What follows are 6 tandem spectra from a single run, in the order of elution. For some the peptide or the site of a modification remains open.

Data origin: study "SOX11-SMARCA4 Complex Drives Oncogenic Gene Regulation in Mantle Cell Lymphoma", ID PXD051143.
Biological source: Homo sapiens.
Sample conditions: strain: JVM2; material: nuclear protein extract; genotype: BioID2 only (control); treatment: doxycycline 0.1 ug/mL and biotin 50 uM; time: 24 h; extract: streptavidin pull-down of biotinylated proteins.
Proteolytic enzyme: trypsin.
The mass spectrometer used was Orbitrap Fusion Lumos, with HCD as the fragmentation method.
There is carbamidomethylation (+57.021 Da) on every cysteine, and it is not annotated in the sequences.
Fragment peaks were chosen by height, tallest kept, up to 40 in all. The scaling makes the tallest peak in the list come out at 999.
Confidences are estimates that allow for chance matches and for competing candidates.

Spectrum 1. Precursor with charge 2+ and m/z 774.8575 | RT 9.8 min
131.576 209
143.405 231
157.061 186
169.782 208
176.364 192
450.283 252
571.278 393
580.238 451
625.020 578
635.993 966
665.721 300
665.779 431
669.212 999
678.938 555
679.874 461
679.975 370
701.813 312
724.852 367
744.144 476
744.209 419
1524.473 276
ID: no reliable match

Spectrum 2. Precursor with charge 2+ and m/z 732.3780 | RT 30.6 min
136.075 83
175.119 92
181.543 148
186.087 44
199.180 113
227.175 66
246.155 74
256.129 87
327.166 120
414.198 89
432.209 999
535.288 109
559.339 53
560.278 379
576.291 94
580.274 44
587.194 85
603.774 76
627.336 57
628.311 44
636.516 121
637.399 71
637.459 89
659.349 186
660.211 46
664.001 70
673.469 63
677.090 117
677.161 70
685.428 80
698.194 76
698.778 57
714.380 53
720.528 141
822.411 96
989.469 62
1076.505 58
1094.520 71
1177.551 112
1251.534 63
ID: not identified

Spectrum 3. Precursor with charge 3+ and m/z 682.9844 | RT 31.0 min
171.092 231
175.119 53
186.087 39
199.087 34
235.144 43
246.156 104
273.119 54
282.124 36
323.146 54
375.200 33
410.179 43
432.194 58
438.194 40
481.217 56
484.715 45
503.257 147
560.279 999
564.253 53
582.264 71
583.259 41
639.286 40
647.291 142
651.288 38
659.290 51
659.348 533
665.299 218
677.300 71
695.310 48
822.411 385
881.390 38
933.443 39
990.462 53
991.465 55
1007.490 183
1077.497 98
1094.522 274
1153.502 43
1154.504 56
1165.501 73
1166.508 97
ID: LFFMEGWGEGAHFDLYK [0.35]; alternatively AQQRGGSGGEGASPSPSSSSAGK [0.05]
Assignments, taking the likeliest candidate: y6 (822.411), b10 (1154.504), y8-NH3 (933.443), parent-NH3^3 (677.300)

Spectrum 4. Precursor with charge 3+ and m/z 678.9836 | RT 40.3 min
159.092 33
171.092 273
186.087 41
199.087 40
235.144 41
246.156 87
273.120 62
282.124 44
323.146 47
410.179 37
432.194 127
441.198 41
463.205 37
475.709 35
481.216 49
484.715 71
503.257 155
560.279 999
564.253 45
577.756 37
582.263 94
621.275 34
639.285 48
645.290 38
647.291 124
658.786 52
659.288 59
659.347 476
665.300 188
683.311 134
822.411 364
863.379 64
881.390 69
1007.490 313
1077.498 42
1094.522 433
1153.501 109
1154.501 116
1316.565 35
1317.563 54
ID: no reliable match

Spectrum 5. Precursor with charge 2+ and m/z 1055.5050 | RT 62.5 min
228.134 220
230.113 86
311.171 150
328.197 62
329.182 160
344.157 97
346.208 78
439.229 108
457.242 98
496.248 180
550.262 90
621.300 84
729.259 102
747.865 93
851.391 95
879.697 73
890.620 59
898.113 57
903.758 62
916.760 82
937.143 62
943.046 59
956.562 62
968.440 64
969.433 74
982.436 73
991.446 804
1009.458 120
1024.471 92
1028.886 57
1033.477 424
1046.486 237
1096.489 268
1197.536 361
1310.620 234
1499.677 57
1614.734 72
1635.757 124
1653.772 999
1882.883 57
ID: unknown

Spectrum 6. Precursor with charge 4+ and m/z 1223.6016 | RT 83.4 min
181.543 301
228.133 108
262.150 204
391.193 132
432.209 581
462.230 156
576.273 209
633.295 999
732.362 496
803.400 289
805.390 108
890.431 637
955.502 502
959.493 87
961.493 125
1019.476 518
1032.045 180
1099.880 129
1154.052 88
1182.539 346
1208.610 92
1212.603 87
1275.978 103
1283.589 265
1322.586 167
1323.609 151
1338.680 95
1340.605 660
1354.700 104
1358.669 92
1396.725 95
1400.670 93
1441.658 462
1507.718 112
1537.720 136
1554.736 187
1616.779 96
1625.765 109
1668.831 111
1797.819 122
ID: unknown